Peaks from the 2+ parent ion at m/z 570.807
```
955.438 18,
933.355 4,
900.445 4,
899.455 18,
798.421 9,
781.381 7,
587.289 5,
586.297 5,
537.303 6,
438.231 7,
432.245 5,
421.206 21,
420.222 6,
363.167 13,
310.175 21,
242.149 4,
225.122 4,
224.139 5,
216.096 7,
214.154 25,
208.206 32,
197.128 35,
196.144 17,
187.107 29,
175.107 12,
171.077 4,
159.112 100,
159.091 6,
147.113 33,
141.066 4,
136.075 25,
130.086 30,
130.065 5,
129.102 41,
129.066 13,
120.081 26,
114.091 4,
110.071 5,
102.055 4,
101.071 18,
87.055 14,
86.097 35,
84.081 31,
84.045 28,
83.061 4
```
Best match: QLTNFVQYK
Match confidence: very high
Other contenders: nothing close
Modifications: none
Theoretical neutral mass: 1139.5975 Da
Explained intensity: 59%
Cleavages seen: 6 of 8
Measured neutral mass: 1139.599 Da
Order not shown by the fragments: Q1-L2, N4-F5
Fragment assignments: y1-H2O = 129.102 | immonium L/I = 86.097 | y1 = 147.113 | immonium K-NH3 = 84.081 | y1-NH3 = 130.086 | immonium Q-NH3 = 84.045 | immonium F = 120.081 | immonium Y = 136.075 | a2 = 214.154 | y3-NH3 = 421.206 | y2 = 310.175 | a1 = 101.071 | y7 = 899.455 | immonium N = 87.055 | TNF internal = 363.167 | y6 = 798.421 | TN internal = 216.096 | y6-NH3 = 781.381 | y3 = 438.231 | y3-H2O = 420.222 | y4 = 537.303 | b2-H2O = 224.139 | b5-H2O = 586.297 | b5-NH3 = 587.289 | b2 = 242.149 | b2-NH3 = 225.122

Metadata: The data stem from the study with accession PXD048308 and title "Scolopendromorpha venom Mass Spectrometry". enzyme=trypsin. The mass spectrometer used for acquisition was Q Exactive HF.